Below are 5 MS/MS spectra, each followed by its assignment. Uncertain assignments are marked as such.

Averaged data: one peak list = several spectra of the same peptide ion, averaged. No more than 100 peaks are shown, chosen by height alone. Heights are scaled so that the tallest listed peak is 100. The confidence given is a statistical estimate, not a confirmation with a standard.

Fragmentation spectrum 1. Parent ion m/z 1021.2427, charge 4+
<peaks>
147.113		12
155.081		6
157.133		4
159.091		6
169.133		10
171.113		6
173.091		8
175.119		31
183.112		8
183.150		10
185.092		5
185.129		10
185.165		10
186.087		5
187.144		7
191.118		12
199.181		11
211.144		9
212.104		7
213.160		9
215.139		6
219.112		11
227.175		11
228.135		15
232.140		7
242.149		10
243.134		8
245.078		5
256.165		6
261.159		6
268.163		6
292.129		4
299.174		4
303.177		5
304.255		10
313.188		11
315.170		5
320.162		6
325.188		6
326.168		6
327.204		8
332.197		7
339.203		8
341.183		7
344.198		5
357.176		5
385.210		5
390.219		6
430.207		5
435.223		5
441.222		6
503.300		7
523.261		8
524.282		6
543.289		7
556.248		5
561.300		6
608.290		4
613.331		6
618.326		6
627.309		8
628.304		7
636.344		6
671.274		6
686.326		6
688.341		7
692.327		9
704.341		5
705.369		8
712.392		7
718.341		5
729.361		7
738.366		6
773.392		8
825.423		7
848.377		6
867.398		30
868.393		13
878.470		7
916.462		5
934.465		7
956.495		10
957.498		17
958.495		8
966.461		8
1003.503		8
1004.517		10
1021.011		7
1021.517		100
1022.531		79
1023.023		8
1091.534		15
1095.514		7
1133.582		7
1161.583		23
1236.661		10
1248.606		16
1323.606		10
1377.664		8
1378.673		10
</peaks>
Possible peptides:
- AFATGLPVFM[Oxidation]VNTN[Deamidated]TWQTSLSLQSFN[Deamidated]LEVPVDDHER - 40%
- AFATGLPVFM[Oxidation]VN[Deamidated]TNTWQTSLSLQSFN[Deamidated]LEVPVDDHER - 40%
- AFATGLPVFM[Oxidation]VN[Deamidated]TN[Deamidated]TWQTSLSLQSFNLEVPVDDHER - 5%
The site of the modification is ambiguous.
Protein match: Phosphate acetyltransferase (pta, P0A9M8); Species: Escherichia coli
Fragment assignments (top candidate): 159.091 immonium W, 175.119 y_1, 186.087 y_4³⁺, 191.118 a_2, 219.112 b_2, 268.163 int GLP, 315.170 int VNT, 320.162 int FAT, 326.168 int EVP, 344.198 int PVF, 430.207 b_5-H2O, 441.222 y_3, 543.289 b_6-H2O, 556.248 y_4, 561.300 b_6, 671.274 y_5, 704.341 int PVFM[Oxidation]VN, 867.398 y_7, 868.393 y_7+i, 966.461 y_8, 1095.514 y_9, 1323.606 y_11

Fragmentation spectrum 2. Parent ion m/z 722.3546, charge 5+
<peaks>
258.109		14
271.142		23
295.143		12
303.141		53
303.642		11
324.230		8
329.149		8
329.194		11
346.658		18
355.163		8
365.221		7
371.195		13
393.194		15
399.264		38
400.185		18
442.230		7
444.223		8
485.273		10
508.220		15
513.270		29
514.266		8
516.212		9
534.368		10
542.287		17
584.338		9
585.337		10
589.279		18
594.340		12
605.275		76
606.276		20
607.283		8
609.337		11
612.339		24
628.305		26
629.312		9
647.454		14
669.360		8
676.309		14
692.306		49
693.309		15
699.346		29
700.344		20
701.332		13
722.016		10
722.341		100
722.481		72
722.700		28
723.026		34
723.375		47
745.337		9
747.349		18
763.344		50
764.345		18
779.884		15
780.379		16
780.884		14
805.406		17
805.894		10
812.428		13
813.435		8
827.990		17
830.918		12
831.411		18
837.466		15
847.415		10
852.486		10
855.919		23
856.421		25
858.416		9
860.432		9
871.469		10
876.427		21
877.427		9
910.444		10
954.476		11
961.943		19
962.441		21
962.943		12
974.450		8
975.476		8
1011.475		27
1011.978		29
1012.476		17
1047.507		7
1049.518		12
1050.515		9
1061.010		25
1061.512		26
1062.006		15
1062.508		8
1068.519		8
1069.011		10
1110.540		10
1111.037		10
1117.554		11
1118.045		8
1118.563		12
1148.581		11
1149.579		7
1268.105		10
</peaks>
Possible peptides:
- AAGAELVGMEDLADQIKKGEMNFDVVIASPDAM[Oxidation]R - 90%
Modifications: oxidation on M33; Cleavages seen: 11 of 33; Protein match: Large ribosomal subunit protein uL1 (rplA, P0A7L0); Species: Escherichia coli
Fragment assignments: 258.109 int GAE, 271.142 b_4, 303.141 y_5²⁺, 303.642 y_5²⁺+i, 329.149 int AGAE, 329.194 y_3-CH4SO, 346.658 y_6²⁺, 371.195 int GAEL, 393.194 y_3, 400.185 b_5, 444.223 y_4-CH4SO, 485.273 a_6, 508.220 y_4, 513.270 b_6, 514.266 b_6+i, 584.338 a_7, 605.275 y_5, 606.276 y_5+i, 607.283 y_5+2i, 612.339 b_7, 628.305 y_6-CH4SO, 629.312 y_6-CH4SO+i, 669.360 b_8, 692.306 y_6, 693.309 y_6+i, 699.346 y_7-CH4SO, 700.344 y_7-CH4SO+i, 745.337 y_7-H2O, 763.344 y_7, 764.345 y_7+i, 812.428 y_8-CH4SO, 813.435 y_8-CH4SO+i, 858.416 y_8-H2O, 876.427 y_8, 877.427 y_8+i

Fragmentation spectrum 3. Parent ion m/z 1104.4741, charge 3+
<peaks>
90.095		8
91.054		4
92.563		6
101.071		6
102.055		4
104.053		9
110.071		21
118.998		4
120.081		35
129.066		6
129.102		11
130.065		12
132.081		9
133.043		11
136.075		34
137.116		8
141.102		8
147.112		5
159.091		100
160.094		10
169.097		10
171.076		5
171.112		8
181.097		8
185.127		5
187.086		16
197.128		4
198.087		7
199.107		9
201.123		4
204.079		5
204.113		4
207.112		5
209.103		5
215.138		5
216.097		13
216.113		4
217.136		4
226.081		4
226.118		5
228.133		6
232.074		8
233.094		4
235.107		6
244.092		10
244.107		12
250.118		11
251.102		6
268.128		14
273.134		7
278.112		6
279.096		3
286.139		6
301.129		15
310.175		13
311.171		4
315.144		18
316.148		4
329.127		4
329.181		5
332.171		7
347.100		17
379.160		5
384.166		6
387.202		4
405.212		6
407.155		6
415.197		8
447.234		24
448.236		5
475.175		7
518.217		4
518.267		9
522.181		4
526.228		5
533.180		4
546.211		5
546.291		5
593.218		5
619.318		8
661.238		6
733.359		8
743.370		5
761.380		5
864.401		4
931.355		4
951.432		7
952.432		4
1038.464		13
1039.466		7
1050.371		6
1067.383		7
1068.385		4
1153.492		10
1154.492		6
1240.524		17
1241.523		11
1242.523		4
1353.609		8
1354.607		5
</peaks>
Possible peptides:
- AGWC[Carbamidomethyl]ADYNEPTSFLNTMLSN[Deamidated]SSMNTAHYK - 99%
Modifications: carbamidomethylation on C4 and deamidation on N20; Cleavages seen: 18 of 28; Protein match: Periplasmic oligopeptide-binding protein OppA (oppA, P23843); Species: Escherichia coli
Fragment assignments: 101.071 a_2, 102.055 immonium E, 104.053 immonium M, 110.071 immonium H, 120.081 immonium F, 129.066 b_2, 129.102 y_1-H2O, 133.043 immonium C(cam), 136.075 immonium Y, 147.112 y_1, 159.091 immonium W, 160.094 immonium W+i, 171.112 int PT-CO, 181.097 int PT-H2O, 198.087 int NT-H2O, 199.107 int PT, 201.123 int LS, 204.079 int C[Carbamidomethyl]A-CO, 207.112 int SF-CO, 209.103 int AH, 216.097 int NT, 216.113 int GW-CO, 226.081 int NE-H2O, 228.133 int LN, 232.074 int C[Carbamidomethyl]A, 233.094 int TM, 235.107 int SF, 244.092 int NE, 244.107 int GW, 250.118 int YN-CO, 251.102 int DY-CO, 268.128 int PTS-H2O, 273.134 int HY-CO, 278.112 int YN, 279.096 int DY, 286.139 int PTS, 301.129 int HY, 310.175 y_2, 311.171 int LNT-H2O, 315.144 b_3, 316.148 int LSN[Deamidated], 329.181 int LNT, 347.100 int C[Carbamidomethyl]AD, 407.155 int YNE, 447.234 y_3, 448.236 y_3+i, 475.175 b_4, 518.217 a_5, 518.267 y_4, 522.181 int DYNE, 533.180 int WC[Carbamidomethyl]AD, 546.211 b_5, 546.291 int PTSFL, 619.318 y_5, 661.238 b_6, 733.359 y_6, 864.401 y_7, 951.432 y_8, 952.432 y_8+i, 1038.464 y_9, 1039.466 y_9+i, 1067.383 b_9, 1068.385 b_9+i, 1153.492 y_10, 1154.492 y_10+i, 1240.524 y_11, 1241.523 y_11+i, 1242.523 y_11+2i, 1353.609 y_12, 1354.607 y_12+i

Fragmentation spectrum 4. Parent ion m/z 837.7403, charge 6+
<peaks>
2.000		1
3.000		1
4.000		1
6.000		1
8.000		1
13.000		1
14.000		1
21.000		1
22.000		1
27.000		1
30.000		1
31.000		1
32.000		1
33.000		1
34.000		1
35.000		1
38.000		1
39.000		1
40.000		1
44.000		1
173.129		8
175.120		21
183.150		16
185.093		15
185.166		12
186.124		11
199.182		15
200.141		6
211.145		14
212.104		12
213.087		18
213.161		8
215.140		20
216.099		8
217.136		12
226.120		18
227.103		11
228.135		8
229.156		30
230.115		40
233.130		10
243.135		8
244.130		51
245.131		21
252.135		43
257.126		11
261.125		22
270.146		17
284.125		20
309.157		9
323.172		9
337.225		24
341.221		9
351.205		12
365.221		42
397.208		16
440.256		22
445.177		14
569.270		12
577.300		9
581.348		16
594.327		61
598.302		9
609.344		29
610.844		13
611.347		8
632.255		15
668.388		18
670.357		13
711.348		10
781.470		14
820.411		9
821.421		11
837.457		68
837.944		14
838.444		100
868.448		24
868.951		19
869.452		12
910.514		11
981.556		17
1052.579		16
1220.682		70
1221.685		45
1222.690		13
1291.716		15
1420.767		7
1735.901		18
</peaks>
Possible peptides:
- AAPAASFPVM[Oxidation]QQAYAAPMMQQPAQSN[Deamidated]AAAPATVPSMEAPAAAEISGHIVR - 20%
- AAPAASFPVMQQAYAAPM[Oxidation]MQQPAQSN[Deamidated]AAAPATVPSMEAPAAAEISGHIVR - 20%
- AAPAASFPVMQQAYAAPMM[Oxidation]QQPAQSN[Deamidated]AAAPATVPSMEAPAAAEISGHIVR - 20%
The site of the modification is ambiguous.
Fragment assignments (top candidate): 175.120 y_1, 212.104 int AAS-H2O, 230.115 int AAS, 252.135 int PAT-H2O, 270.146 int PAT, 445.177 int PSME, 581.348 y_5, 598.302 b_7-H2O, 610.844 y_12²⁺, 611.347 y_12²⁺+i, 668.388 y_6, 781.470 y_7, 868.448 y_17²⁺, 868.951 y_17²⁺+i, 869.452 y_17²⁺+2i, 910.514 y_8, 981.556 y_9, 1052.579 y_10, 1220.682 y_12, 1221.685 y_12+i, 1222.690 y_12+2i, 1291.716 y_13, 1420.767 y_14, 1735.901 y_17

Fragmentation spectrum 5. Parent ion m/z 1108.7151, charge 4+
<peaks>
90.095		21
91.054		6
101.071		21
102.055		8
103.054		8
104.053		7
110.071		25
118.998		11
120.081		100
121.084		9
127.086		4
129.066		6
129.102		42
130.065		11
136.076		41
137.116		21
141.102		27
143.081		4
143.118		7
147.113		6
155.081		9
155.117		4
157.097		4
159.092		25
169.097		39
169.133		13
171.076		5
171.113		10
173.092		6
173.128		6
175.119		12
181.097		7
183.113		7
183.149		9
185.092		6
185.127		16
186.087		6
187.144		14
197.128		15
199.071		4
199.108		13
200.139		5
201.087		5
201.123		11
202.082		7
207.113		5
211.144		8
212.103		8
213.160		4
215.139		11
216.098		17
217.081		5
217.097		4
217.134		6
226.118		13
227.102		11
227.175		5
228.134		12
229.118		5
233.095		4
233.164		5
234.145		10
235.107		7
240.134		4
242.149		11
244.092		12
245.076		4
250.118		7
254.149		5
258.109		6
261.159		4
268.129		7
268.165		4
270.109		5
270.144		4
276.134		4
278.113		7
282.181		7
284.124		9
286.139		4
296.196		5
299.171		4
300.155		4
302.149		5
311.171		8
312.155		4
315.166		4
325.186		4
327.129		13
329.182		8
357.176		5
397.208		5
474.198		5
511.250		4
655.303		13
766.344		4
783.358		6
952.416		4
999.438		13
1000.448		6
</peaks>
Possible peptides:
- AKDGEHQTVM[Oxidation]MGWTGDN[Deamidated]GDPDN[Deamidated]FFATLFSCAASEQGSNYSK - 50%
- AKDGEHQTVMM[Oxidation]GWTGDN[Deamidated]GDPDN[Deamidated]FFATLFSCAASEQGSNYSK - 40%
The site of the modification is ambiguous.
Protein match: Dipeptide-binding protein (dppA, P23847); Species: Escherichia coli
Fragment assignments (top candidate): 101.071 immonium Q, 102.055 immonium E, 104.053 immonium M, 110.071 immonium H, 120.081 immonium F, 121.084 immonium F+i, 129.102 y_1-H2O, 136.076 immonium Y, 147.113 y_1, 159.092 immonium W, 183.113 b_2-NH3, 199.108 y_3²⁺, 200.139 b_2, 234.145 y_2, 270.109 int GDP, 311.171 int QTV-H2O, 315.166 b_3, 329.182 int QTV, 397.208 y_3, 511.250 y_4, 655.303 y_6, 766.344 b_7, 783.358 y_7, 999.438 y_9, 1000.448 y_9+i

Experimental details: The sample is from Escherichia coli. Fragmentation technique: HCD.